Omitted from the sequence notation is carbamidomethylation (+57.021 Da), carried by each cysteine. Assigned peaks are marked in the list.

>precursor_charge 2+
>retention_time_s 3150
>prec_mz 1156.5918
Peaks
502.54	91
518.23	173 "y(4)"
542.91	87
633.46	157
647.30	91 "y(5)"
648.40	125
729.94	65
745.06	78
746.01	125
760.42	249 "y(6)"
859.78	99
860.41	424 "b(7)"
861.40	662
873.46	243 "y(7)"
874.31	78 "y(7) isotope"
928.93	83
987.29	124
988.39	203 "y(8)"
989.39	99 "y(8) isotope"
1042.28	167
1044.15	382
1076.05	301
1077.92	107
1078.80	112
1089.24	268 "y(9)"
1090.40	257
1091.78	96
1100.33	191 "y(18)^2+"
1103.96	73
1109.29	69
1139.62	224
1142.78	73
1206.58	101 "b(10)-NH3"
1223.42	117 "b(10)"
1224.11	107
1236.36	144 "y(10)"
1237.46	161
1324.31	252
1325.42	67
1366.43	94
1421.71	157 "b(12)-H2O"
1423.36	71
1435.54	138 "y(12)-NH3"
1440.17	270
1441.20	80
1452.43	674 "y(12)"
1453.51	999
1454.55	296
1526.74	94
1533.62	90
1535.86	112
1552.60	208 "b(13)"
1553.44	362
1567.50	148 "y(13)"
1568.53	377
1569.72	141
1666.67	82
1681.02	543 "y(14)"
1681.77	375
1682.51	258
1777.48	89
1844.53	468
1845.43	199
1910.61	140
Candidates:
#1 ILNKYLDSEFTDILEDDLR, firm, 99%
Formula: C103H162N24O36 | Monoisotopic mass: 2311.1584 Da | Mass error: +4.6 ppm | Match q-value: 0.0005 | From protein: NADPH-dependent 2,4-dienoyl-CoA reductase/sulfur reductase-like enzyme (C8U37_10186, A0A2T5IR02) | Stretches of unproven order: L2-Y5, S8-E9, D16-R19

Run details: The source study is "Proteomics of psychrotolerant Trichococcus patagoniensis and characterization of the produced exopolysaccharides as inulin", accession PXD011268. In terms of species, the sample is from Trichococcus patagoniensis. Digested with trypsin. Spectra from LTQ Orbitrap, fragmentation method CID. The fragment scans are low resolution (about ±0.5 m/z).